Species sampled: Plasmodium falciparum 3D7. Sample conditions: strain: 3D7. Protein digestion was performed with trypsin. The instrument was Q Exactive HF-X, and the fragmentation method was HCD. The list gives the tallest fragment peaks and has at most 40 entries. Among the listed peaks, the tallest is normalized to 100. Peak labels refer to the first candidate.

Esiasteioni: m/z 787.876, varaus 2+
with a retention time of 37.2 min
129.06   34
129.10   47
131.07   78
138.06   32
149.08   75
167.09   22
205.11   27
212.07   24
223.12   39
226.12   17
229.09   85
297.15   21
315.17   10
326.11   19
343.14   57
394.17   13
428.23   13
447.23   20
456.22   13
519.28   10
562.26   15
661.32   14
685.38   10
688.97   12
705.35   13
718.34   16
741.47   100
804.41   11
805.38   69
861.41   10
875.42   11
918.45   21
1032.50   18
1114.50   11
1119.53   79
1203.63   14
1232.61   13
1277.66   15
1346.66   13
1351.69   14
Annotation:
718.34  y6
805.38  y7
918.45  y8
1032.50  y9
1119.53  y10
1232.61  y11
1346.66  y12
229.09  b2
343.14  b3
456.22  b4
129.10  y1-H2O
212.07  b2-NH3
326.11  b3-NH3
297.15  internal NIS-H2O
315.17  internal NIS
Best candidate: NNNISNISNNDLDK
Match confidence: 99%
Elemental formula: C62H103N21O27; Neutral mass: 1573.737 Da; Order taken from the database: N9-K14